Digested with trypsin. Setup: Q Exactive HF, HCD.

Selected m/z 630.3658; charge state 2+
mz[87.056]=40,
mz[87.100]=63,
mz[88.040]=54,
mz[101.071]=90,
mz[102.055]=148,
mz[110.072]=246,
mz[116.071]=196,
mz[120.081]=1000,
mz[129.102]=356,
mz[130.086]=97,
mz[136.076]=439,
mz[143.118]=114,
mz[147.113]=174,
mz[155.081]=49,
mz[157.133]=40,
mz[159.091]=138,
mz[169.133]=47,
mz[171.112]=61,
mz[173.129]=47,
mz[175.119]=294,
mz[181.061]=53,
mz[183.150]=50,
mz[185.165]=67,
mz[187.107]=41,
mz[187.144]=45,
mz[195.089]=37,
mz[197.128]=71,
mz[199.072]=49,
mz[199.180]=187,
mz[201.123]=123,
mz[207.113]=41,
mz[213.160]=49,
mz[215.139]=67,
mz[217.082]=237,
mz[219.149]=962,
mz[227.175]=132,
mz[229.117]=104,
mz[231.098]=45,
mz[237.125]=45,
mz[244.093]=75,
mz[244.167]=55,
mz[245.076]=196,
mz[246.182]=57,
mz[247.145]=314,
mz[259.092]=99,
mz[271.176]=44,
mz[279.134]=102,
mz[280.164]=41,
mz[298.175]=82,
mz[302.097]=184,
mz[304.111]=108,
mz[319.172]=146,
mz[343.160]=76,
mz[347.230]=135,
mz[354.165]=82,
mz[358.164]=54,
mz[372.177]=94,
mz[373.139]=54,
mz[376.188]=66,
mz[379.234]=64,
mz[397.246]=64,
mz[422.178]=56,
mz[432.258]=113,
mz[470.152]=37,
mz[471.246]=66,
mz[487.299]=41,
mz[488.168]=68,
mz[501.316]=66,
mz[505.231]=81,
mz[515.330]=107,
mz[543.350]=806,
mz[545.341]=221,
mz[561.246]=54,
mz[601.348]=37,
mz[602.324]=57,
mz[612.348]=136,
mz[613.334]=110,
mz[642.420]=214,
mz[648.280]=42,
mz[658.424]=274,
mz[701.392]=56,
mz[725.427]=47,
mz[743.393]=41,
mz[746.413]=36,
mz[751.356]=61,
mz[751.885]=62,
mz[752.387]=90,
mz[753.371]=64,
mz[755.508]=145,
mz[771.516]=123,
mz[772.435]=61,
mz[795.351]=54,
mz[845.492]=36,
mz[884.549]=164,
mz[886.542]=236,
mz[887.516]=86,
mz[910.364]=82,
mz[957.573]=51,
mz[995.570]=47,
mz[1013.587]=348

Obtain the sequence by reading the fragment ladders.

The 2+ precursor ion, m/z 630.3658, has neutral mass 1258.717 Da.

y series, reading in from the C-terminus, initial value water plus a proton (19.018):
y1 147.113: +128.095 = K
y2 246.182: +99.069 = V
y3 347.230: +101.048 = T
y5 543.350: +196.120 = a gap, perhaps P + V
y6 642.420: +99.070 = V
y7 755.508: +113.088 = L/I
y8 884.549: +129.041 = E
y9 1013.587: +129.038 = E
The whole peptide (MH+) lies 246.14 above the last y ion, matching a gap, perhaps F + V

The b series is read from the N-terminus and starts from a proton (1.007):
b2 247.145: +246.138 = a gap, perhaps F + V
b3 376.188: +129.043 = E
b4 505.231: +129.043 = E

So far the sequence reads [246.138]EELV[196.120]TVK, with masses in place of the unread parts. L stands for leucine or isoleucine, which have the same mass.

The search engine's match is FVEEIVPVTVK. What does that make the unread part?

- FV: calculated 246.137, observed 246.138
- PV: calculated 196.121, observed 196.120
Peptide mass: 1258.717 Da (calculated).

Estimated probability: 99%
Fragment assignments:
y1	147.113
y2	246.182
y3	347.230
y5	543.350
y6	642.420
y7	755.508
y8	884.549
y9	1013.587
b2	247.145
b3	376.188
b4	505.231
y1-H2O	129.102
y1-NH3	130.086
y9-H2O	995.570
a2	219.149
internal-PVT-H2O	280.164
internal-PVT	298.175
internal-EEI-H2O	354.165
internal-VEE	358.164
internal-EEI	372.177
internal-VPVT	397.246
internal-VEEI	471.246
immonium E	102.055
immonium F	120.081
Probably mixed in: DEGADIILIGSR/2 at m/z 629.84, with y1 175.119, b2 245.076, b3 302.097, y3 319.172, b4 373.139, y4 432.258, y5 545.341, y6 658.424, y8 886.542, y9 957.573